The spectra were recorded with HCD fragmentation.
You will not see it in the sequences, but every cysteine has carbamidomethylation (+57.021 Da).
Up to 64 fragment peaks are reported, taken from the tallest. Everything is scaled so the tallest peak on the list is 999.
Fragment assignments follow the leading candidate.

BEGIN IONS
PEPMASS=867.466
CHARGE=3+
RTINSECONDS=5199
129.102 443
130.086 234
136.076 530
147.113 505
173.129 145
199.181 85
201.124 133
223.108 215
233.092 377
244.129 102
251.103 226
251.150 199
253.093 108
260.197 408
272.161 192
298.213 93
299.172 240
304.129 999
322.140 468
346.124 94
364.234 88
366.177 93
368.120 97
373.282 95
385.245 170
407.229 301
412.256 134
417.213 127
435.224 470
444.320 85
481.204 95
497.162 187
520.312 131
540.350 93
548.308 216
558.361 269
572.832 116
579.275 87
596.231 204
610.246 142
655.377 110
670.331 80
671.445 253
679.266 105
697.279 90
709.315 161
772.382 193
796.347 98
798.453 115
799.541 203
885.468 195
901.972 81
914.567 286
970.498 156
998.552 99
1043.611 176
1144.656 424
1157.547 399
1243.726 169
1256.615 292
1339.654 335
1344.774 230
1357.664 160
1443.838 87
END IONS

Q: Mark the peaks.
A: 129.102 y1-H2O; 130.086 y1-NH3; 136.076 imm(Y); 147.113 y1; 173.129 internal VT-CO; 201.124 internal VT; 223.108 a2; 233.092 b2-H2O; 244.129 internal DK; 251.103 b2; 251.150 internal LH; 253.093 internal HD; 260.197 y2; 272.161 internal SAL; 298.213 internal ALI; 299.172 internal INA; 304.129 b3-H2O; 322.140 b3; 346.124 internal TED; 364.234 internal ILH; 366.177 internal LHD; 368.120 internal HDD; 373.282 y3; 385.245 internal SALI; 407.229 a4; 412.256 internal INAL; 417.213 b4-H2O; 435.224 b4; 444.320 y4; 481.204 internal LHDD; 497.162 internal HDDE; 520.312 a5; 548.308 b5; 558.361 y5; 572.832 y10++; 579.275 b10++; 670.331 b12-H2O++; 671.445 y6; 798.453 b7; 799.541 y7; 901.972 y16++; 914.567 y8; 970.498 y17++; 1043.611 y9; 1144.656 y10; 1157.547 b10; 1243.726 y11; 1256.615 b11; 1339.654 b12-H2O; 1344.774 y12; 1357.664 b12; 1443.838 y13

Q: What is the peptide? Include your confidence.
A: YSALILHDDEVTVTEDKINALIK (99%)